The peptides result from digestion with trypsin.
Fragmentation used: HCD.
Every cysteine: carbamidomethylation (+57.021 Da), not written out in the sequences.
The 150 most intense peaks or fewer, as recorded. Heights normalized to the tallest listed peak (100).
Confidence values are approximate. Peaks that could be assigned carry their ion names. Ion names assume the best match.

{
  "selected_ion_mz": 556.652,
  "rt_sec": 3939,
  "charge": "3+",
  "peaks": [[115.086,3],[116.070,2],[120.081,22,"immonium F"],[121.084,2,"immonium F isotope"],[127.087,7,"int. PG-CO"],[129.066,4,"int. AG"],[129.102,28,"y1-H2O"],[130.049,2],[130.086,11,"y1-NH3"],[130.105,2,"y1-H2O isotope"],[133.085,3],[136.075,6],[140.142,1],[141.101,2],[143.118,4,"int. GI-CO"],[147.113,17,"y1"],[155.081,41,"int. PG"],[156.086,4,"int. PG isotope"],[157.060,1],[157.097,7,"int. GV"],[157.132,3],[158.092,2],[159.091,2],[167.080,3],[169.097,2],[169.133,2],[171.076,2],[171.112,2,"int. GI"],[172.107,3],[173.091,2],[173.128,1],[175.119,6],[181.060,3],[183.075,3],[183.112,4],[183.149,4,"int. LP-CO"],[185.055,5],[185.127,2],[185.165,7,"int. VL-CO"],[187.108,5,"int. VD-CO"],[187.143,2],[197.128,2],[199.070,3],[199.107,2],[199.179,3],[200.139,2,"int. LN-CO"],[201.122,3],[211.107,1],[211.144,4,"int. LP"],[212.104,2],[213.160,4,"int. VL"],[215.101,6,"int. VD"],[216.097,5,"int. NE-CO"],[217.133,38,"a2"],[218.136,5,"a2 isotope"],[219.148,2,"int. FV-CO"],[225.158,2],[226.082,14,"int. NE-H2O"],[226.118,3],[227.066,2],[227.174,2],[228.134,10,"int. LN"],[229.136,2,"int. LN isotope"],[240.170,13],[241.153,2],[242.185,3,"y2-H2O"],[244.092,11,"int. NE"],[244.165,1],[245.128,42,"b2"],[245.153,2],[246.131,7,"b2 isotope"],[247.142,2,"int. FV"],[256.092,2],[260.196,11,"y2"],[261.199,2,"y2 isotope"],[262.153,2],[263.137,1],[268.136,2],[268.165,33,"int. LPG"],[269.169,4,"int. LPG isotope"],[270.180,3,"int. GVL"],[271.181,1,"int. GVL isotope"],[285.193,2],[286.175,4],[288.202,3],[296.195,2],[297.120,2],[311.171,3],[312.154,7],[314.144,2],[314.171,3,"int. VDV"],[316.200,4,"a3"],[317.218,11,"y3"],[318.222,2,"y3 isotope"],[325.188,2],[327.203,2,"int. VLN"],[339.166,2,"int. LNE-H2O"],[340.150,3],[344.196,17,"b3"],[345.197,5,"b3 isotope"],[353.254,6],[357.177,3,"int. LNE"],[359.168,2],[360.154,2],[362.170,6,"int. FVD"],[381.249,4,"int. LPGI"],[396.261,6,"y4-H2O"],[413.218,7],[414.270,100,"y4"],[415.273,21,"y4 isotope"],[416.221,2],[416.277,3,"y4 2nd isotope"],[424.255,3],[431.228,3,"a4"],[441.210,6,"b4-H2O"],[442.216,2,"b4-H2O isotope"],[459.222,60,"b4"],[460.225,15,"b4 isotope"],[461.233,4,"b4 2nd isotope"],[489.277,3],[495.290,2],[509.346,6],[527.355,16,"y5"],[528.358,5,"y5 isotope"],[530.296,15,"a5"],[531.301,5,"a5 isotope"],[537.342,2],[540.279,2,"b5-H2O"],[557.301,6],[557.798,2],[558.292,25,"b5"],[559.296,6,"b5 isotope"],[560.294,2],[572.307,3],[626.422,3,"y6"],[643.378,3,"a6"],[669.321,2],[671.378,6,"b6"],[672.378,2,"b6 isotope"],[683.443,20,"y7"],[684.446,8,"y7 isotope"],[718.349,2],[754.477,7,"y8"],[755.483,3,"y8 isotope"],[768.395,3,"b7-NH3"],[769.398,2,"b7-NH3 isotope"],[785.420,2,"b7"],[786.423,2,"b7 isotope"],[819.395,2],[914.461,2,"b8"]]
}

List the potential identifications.
PFVDVLNEAGVLPGIK (prob. 0.99)